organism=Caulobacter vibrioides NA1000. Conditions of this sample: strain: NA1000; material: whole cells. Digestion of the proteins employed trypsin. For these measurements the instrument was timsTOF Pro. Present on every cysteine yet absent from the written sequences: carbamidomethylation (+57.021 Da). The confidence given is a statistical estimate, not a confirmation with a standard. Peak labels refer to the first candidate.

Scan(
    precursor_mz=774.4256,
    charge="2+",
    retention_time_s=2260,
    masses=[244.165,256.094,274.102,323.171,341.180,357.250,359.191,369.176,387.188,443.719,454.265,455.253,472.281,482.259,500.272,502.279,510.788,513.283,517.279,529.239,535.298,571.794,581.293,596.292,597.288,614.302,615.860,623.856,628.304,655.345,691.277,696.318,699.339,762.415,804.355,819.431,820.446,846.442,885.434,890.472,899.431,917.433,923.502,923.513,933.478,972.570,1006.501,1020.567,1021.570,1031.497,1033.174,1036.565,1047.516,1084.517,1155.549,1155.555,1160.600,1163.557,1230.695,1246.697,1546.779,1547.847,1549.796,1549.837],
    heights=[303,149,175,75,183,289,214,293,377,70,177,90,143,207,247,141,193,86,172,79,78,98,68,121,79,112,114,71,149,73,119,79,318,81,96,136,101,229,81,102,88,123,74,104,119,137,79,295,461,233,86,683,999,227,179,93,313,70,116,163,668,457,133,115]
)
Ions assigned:
ion	m/z
y4	535.298
y9	1036.565
y11 +PL	1246.697
y11^2	623.856
precursor	1547.847
Putative peptide: GMIPLPPAVHIQM(ox)K
P(correct): 30%
Alternative assignments: GM(ox)IPLPPAVHIQMK (25%); something else (45%)
Precursor neutral mass: 1546.837 Da
Looks chimeric with: EGSLINSDTLCIPK, charge 2, m/z 773.89; its peaks: y2 244.165, b3 274.102, y3 357.250, b4 387.188, b5 500.272, y4 517.279, y7 846.442, y9 1047.516, y10 1160.600